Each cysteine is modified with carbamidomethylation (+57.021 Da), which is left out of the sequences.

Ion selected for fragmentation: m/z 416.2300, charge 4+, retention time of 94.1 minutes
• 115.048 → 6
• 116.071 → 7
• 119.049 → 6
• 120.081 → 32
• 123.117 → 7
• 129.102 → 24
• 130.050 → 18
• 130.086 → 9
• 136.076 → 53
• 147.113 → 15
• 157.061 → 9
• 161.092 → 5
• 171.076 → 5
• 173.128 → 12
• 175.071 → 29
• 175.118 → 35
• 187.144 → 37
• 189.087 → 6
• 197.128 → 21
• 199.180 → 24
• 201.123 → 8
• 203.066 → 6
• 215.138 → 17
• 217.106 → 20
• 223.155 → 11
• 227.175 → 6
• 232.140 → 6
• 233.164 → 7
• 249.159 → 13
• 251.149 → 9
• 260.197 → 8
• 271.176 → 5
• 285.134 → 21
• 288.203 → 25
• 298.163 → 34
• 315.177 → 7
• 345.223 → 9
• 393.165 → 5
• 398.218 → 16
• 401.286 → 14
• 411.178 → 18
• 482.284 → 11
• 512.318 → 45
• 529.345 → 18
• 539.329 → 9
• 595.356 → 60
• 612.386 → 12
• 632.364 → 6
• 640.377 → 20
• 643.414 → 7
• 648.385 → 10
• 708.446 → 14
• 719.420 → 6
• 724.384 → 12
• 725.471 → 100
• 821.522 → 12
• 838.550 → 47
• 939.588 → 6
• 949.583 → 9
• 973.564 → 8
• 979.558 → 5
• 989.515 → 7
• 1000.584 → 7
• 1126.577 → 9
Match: SWHIITSINQHLGR [85%] or LLLYTEDDAVQLIR [10%]
The fragments do not clearly separate these candidates.
Calculated mass: 1660.8798 Da | Bonds covered: 6 of 13 | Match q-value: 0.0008 | Stretches of unproven order: S1-H3, I4-I8, N9-Q10
Annotated peaks (first sequence): y1 175.118, y2 232.140, y3 345.223, b3-H2O 393.165, b3 411.178, y4 482.284, y6 724.384

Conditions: Source species: Schistosoma mansoni. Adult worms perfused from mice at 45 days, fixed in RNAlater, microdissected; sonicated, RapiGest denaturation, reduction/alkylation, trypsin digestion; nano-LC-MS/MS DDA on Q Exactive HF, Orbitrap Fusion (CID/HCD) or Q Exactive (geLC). Recorded for this sample: material: male head; time: adult, 45 days after mouse infection; sex: male. Peptides were generated by digestion with trypsin.